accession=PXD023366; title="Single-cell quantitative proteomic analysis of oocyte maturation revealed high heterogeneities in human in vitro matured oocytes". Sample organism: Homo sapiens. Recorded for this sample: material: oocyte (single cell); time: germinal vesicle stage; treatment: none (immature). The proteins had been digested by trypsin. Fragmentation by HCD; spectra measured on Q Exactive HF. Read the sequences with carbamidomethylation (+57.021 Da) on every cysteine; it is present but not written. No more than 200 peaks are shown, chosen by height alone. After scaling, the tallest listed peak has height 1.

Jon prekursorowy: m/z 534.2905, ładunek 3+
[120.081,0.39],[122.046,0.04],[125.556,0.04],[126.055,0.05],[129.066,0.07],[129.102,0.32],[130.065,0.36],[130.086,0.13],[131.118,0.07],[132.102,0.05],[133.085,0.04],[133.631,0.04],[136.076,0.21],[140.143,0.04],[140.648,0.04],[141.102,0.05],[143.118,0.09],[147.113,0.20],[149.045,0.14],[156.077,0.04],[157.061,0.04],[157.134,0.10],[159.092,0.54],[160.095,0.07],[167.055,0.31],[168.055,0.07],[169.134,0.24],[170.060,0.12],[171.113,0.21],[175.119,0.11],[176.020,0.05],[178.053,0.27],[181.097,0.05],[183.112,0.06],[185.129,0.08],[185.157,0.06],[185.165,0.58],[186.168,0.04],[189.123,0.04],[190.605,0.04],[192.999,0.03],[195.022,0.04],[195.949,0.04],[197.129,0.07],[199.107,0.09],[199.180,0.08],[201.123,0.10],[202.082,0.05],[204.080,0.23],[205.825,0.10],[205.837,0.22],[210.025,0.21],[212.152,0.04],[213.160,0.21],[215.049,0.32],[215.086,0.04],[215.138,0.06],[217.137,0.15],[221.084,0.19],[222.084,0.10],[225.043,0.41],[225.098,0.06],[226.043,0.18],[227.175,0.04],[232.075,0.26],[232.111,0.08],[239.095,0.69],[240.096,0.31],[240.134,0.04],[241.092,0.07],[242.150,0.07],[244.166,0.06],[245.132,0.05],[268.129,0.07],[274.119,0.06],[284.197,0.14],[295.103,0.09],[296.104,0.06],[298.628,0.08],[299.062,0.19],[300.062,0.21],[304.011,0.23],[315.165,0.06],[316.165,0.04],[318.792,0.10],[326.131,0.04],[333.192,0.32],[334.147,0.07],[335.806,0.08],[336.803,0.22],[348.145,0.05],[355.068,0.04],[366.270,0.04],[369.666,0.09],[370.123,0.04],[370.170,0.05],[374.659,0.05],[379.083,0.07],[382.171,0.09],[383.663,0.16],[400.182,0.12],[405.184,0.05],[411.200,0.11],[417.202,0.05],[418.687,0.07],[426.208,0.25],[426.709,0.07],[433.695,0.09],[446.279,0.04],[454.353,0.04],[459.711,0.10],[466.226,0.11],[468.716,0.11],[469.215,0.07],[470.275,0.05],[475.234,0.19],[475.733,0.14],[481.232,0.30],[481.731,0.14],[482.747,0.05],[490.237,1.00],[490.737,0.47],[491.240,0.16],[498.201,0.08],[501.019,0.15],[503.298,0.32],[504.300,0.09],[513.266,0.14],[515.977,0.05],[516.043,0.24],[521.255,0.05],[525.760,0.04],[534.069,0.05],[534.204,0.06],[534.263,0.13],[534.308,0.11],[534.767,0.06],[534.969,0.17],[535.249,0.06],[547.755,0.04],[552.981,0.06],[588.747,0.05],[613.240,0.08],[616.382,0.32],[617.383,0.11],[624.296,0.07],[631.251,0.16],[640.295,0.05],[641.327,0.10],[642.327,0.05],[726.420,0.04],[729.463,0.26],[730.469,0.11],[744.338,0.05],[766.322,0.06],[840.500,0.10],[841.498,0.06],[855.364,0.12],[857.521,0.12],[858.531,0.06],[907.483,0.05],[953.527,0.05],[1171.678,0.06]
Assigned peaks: 129.102 = y1-18, 130.086 = y1-17, 147.113 = y1, 159.092 = imm W, 160.095 = imm W+i, 204.080 = a2, 232.075 = b2, 333.192 = y2, 446.279 = y3, 503.298 = y4, 504.300 = y4+i, 613.240 = b6-18, 616.382 = y5, 617.383 = y5+i, 631.251 = b6, 729.463 = y6, 730.469 = y6+i, 744.338 = b7, 840.500 = y7-17, 841.498 = y7-17+i, 855.364 = b8-17, 857.521 = y7, 858.531 = y7+i, 1171.678 = y10
ID: ACPTSNLQIIGLWK
Assignment confidence: 0.99
Runners-up: none found
Modifications: only the fixed ones
Chemical formula: C72H117N19O20S
Error: +3.4 ppm
Explained intensity: 20%
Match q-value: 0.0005
Species: Homo sapiens
Peptide ends: one end was not made by the enzyme